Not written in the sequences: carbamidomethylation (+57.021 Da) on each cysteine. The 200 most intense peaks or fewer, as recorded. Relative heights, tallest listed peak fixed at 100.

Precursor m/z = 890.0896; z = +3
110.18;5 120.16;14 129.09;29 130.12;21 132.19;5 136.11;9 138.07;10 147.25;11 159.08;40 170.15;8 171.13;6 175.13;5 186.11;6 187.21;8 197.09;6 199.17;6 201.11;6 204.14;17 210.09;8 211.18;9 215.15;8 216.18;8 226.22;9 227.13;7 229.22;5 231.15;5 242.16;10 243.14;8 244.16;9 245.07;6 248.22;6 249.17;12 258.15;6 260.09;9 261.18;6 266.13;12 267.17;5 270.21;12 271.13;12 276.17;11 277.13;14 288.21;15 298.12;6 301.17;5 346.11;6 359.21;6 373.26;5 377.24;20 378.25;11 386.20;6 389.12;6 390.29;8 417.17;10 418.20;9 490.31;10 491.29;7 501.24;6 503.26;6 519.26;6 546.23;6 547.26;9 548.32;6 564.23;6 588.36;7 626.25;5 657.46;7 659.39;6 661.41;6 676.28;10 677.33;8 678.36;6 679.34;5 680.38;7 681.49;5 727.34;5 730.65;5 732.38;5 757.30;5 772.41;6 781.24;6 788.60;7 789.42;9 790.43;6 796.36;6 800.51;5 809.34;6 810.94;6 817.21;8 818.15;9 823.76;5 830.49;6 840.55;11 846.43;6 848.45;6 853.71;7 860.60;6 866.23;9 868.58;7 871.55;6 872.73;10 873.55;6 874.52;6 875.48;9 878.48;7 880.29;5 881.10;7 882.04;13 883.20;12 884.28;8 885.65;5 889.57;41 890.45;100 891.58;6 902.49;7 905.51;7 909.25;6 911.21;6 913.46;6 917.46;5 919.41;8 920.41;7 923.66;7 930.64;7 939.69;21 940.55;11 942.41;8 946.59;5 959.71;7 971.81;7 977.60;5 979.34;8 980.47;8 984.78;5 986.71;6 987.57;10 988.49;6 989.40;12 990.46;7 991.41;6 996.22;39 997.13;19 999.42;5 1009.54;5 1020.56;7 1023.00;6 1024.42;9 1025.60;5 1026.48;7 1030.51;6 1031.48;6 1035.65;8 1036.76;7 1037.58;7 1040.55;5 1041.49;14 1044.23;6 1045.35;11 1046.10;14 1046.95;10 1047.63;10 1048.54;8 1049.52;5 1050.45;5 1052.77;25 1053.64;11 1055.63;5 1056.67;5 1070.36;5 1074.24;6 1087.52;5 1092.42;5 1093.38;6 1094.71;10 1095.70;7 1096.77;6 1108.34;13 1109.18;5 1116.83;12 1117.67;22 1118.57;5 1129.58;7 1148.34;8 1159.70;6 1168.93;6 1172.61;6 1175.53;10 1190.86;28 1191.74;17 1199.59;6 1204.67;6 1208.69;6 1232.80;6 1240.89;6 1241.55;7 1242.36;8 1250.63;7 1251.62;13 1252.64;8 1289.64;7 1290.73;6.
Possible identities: {"WTFEILDETNENKQNEWITEK as its M+1 isotope": "55%", "WTFEILDETN[Deamidated]ENKQNEWITEK": "20%", "WTFEILDETNEN[Deamidated]KQNEWITEK": "5%"}
Protein match: Mast/stem cell growth factor receptor Kit (KIT, P10721); Species: Homo sapiens; Observed mass: 2667.247 Da (M+1 peak)
Matched peaks for the leading candidate:
F immonium	120.16
y1-18	129.09
y1	147.25
W immonium	159.08
b2-18	270.21
y2	276.17
b2	288.21
y3	377.24
y4	490.31
b4	564.23
y5	676.28
b13(2+)	810.94
y14(2+)	882.04
b7	905.51
y7	919.41
y15(2+)	939.69
y16(2+)	996.22
y8	1047.63
y8 13C	1048.54
y17(2+)	1052.77
y18(2+)	1116.83
y9	1175.53
y19(2+)	1190.86
y10	1289.64
y10 13C	1290.73

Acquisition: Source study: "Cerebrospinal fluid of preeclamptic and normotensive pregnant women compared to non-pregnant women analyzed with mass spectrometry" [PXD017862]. The sample was taken from Homo sapiens. CSF (1 mL) taken before anesthetic administration, centrifuged within one hour, stored at -80 °C; label-free LC-MS/MS on an Orbitrap Fusion Lumos. The sample: material: cerebrospinal fluid. Enzyme used for proteolysis: trypsin. Data were collected with HCD fragmentation on Orbitrap Fusion Lumos. The fragment scans are low resolution (about ±0.5 m/z).